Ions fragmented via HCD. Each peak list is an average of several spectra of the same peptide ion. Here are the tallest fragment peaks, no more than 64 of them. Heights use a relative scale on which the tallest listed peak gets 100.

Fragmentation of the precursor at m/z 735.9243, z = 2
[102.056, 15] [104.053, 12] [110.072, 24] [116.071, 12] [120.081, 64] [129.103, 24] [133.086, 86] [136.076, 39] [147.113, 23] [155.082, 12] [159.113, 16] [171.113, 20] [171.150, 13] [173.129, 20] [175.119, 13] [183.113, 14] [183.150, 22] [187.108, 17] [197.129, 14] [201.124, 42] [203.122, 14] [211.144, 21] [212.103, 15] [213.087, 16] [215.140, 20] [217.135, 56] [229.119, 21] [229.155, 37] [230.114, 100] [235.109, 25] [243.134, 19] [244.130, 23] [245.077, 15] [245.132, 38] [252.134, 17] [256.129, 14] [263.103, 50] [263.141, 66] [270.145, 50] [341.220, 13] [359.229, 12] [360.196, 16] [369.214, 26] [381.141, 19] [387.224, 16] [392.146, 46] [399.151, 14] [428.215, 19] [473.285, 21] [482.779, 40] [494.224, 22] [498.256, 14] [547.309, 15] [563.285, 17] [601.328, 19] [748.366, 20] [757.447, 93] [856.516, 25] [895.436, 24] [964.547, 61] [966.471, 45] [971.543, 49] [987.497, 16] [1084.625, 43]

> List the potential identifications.
ISSVIDVPLTGELK (99%)

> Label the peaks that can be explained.
102.056: Imm-E; 129.103: y1-H2O; 147.113: y1; 173.129: a2; 183.113: b2-H2O; 201.124: b2; 270.145: b3-H2O; 359.229: a4; 369.214: b4-H2O; 387.224: b4; 498.256: int. PLTGE; 547.309: y5; 757.447: y7; 856.516: y8; 971.543: y9; 1084.625: y10

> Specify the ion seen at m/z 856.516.
mz=856.516; ion=y8; description=the last 8 residues (VPLTGELK), charge 1+